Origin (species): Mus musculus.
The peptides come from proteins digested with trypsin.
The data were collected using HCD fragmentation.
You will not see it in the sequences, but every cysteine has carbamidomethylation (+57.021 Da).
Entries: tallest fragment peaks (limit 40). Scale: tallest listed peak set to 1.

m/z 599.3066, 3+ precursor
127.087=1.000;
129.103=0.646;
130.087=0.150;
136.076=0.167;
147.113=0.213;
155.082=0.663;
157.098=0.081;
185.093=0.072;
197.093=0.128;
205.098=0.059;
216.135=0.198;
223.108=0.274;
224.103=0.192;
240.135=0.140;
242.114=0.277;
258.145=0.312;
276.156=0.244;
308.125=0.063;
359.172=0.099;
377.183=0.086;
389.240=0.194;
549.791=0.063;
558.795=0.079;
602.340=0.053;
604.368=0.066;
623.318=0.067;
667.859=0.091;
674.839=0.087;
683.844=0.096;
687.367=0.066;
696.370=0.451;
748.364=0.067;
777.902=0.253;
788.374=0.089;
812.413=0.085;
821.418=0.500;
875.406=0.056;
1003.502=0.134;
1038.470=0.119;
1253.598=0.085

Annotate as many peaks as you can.
147.11 is y1 | 276.16 is y2 | 389.24 is y3 | 604.37 is y5 | 602.34 is y10++ | 667.86 is y11++ | 696.37 is y12++ | 777.90 is y13++ | 821.42 is y14++ | 155.08 is b2 | 242.11 is b3 | 129.10 is y1-H2O | 130.09 is y1-NH3 | 258.15 is y2-H2O | 687.37 is y12-H2O++ | 812.41 is y14-H2O++ | 224.10 is b3-H2O | 127.09 is a2 | 157.10 is PS-CO internal | 185.09 is PS internal | 216.14 is SK internal | 308.13 is SYG internal | 136.08 is immonium Y

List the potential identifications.
GPSYGMSREVQSKIEK, probability 0.99